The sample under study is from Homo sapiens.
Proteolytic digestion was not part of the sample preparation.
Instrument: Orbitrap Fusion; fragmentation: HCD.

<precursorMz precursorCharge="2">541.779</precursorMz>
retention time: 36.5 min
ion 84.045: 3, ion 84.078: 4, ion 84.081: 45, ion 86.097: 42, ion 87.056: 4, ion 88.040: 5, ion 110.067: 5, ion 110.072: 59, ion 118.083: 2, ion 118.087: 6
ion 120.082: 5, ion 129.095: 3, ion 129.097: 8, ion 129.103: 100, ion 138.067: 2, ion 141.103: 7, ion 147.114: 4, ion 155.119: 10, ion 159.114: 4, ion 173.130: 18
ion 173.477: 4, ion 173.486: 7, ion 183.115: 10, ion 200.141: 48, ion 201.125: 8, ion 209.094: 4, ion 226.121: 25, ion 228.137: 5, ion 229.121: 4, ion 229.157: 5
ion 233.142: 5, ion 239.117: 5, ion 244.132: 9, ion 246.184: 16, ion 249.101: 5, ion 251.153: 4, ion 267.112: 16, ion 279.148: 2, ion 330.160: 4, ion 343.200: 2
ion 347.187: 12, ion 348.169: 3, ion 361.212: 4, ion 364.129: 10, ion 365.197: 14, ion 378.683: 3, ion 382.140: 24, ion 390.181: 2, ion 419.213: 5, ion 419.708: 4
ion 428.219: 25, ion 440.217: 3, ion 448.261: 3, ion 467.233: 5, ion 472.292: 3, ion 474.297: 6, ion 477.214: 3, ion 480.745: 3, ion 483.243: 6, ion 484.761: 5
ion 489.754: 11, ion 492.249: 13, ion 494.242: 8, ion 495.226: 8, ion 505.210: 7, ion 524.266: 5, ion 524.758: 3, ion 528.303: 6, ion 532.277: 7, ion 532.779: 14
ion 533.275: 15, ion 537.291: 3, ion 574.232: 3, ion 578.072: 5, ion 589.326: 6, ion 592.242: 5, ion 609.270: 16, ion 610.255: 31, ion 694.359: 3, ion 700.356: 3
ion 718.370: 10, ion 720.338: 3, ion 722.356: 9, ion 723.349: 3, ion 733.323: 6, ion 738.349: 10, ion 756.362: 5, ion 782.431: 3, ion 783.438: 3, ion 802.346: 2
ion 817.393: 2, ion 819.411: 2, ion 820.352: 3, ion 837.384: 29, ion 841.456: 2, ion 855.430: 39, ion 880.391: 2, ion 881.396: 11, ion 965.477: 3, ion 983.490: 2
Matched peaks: y1 = 118.087, y2 = 246.184, y3 = 361.212, y4 = 474.297, y5 = 589.326, y6 = 718.370, y7 = 855.430, y7(2+) = 428.219, y8(2+) = 484.761, b2 = 228.137, b3 = 365.197, b4 = 494.242, b5 = 609.270, b6 = 722.356, b7 = 837.384, b8 = 965.477, b8(2+) = 483.243, y2-17 = 229.157, y3-18 = 343.200, y6-18 = 700.356, y7-18(2+) = 419.213, y7-17(2+) = 419.708, b3-18 = 347.187, b3-17 = 348.169, b4-17 = 477.214, b5-17 = 592.242, b7-17 = 820.352, a1 = 87.056, a2 = 200.141, a6 = 694.359, precursor-18(2+) = 532.779, precursor-17(2+) = 533.275, internal-DL-28 = 201.125, internal-DL = 229.121, internal-HE-28 = 239.117, internal-DK = 244.132, internal-HE-18 = 249.101, internal-IH = 251.153, internal-HE = 267.112, internal-HED-18 = 364.129, internal-HED = 382.140, internal-IHED = 495.226, imm(E-18) = 84.045, imm(K-17) = 84.081, imm(L/I) = 86.097, imm(D) = 88.040, imm(H) = 110.072
Proposed peptide: NIHEDLDKV
Probability correct: 99%
PTMs: none
Formula: C46H75N13O17
Monoisotopic mass: 1081.5404 Da
Matched intensity: 59%
Bonds covered: 8 of 8
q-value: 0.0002
Protein match: Nuclear receptor coactivator 7 (NCOA7, Q8NI08)
Position in protein: 512-520
Organism: Homo sapiens
Precursor neutral mass: 1081.543 Da